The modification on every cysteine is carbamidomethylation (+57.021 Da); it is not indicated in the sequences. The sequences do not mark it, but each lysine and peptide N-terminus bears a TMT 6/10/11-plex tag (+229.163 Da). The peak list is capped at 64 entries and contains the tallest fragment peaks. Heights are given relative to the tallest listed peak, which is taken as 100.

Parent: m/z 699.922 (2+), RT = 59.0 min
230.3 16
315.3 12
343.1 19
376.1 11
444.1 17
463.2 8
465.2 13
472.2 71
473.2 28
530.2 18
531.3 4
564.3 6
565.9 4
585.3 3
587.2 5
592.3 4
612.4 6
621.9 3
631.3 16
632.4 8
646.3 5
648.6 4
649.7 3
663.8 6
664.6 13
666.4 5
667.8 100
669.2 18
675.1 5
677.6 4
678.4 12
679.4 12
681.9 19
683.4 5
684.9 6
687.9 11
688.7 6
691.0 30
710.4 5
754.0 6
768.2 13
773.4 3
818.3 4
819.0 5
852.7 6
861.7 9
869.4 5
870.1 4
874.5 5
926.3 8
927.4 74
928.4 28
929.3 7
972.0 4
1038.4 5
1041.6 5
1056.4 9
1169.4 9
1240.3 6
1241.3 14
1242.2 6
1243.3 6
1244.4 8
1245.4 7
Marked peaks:
ion	m/z
y1	376.1
y2	473.2
y3	530.2
y4	631.3
y6	773.4
y8	927.4
y9	1056.4
b1	343.1
b2	472.2
b6	768.2
b7	869.4
b8	926.3
y9-18	1038.4
a1	315.3
a2	444.1
p-18^2+	691.0
y3 M+1	531.3
y4 M+1	632.4
y8 M+1	928.4
Call: LEPGAATGPK
Chance of being right: 99%
Other possibilities: -
Calculated monoisotopic mass: 1397.8284 Da | Organism: Mus musculus

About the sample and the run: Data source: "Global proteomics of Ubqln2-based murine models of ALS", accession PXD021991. The study covers Homo sapiens and Mus musculus. The sample: material: hippocampus; tmt channels: Ubqln2 knockout and wild type littermates mixed; method: TMT10-plex SPS-MS3, Orbitrap Fusion; fraction: 6. Cleaved with trypsin. Fragmentation was carried out by CID. Fragment m/z values are accurate only to about 0.5.